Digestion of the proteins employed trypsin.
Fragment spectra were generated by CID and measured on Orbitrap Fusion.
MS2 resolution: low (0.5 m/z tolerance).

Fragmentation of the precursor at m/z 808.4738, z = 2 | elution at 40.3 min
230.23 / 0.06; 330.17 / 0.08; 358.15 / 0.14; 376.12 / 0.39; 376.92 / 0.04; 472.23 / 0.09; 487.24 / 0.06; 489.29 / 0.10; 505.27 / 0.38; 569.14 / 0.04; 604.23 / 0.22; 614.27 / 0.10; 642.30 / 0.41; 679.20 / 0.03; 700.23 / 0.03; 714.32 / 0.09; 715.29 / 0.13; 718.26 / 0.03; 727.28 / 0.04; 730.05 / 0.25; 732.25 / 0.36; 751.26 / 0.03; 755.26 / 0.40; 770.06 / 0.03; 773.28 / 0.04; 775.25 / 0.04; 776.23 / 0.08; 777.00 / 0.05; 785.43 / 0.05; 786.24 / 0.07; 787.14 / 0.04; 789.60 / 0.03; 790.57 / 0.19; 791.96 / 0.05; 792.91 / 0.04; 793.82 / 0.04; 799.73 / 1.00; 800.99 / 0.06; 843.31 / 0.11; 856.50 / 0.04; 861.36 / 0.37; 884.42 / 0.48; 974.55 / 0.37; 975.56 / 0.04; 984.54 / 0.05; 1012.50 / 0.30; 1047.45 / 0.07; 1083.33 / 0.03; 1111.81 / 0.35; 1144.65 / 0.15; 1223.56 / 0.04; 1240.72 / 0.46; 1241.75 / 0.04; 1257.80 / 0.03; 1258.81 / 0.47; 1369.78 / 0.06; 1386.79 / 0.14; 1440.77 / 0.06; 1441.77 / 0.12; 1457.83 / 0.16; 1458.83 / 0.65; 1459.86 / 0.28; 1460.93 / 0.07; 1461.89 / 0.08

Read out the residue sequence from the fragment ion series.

For precursor m/z 808.4738 and charge 2+: neutral mass 1614.933 Da.

From the C-terminus, the y series, with water plus one proton (19.018) as its origin:
y1 376.12: +357.10 = K(+229.16)
y2 505.27: +129.15 = E
y3 604.23: +98.96 = V
y4 732.25: +128.02 = Q
y5 861.36: +129.11 = E
y6 974.55: +113.19 = L/I
y(n) 1144.65: +170.10 = a gap consistent with A + V, or G + L/I
y(n) 1258.81: +114.16 = N
Beyond the last y ion, up to the whole peptide (MH+): 357.13 = Q with the terminal +229.16

Reading from the N-terminal end, the b series starts at a proton (1.007):
b1 358.15: +357.14 = Q with the terminal +229.16
b2 472.23: +114.08 = N
b(n) 642.30: +170.07 = a gap consistent with A + V, or G + L/I
b(n) 755.26: +112.96 = L/I
b(n) 884.42: +129.16 = E
b(n) 1012.50: +128.08 = Q
b(n) 1240.72: +228.22 = a gap consistent with D + L/I, or E + V, or M + P, or N + N
Whole peptide (MH+, less water) minus the last b ion: 357.21 = K(+229.16)

Combined: [TMT6plex]-QN[170.07]LEQVEK[TMT6plex]. These steps give only the mass of each gap. Each L may be isoleucine.

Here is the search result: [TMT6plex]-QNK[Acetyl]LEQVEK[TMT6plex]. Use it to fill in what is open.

K[Acetyl] weighs 170.106, for the gap of 170.07.
The whole peptide comes to 1614.935 Da, against 1614.933 measured.

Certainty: 0.99
Fragment matches: 330.17 [a1+] | 358.15 [b1+] | 376.12 [y1+] | 472.23 [b2+] | 487.24 [y2-H2O+] | 505.27 [y2+] | 604.23 [y3+] | 614.27 [a3+] | 642.30 [b3+] | 714.32 [y4-H2O+] | 715.29 [y4-NH3+] | 732.25 [y4+] | 755.26 [b4+] | 799.73 [p-H2O++] | 843.31 [y5-H2O+] | 856.50 [a5+] | 861.36 [y5+] | 884.42 [b5+] | 974.55 [y6+] | 975.56 [y6+ iso1] | 984.54 [a6+] | 1012.50 [b6+] | 1144.65 [y7+] | 1223.56 [b8-NH3+] | 1240.72 [b8+] | 1258.81 [y8+]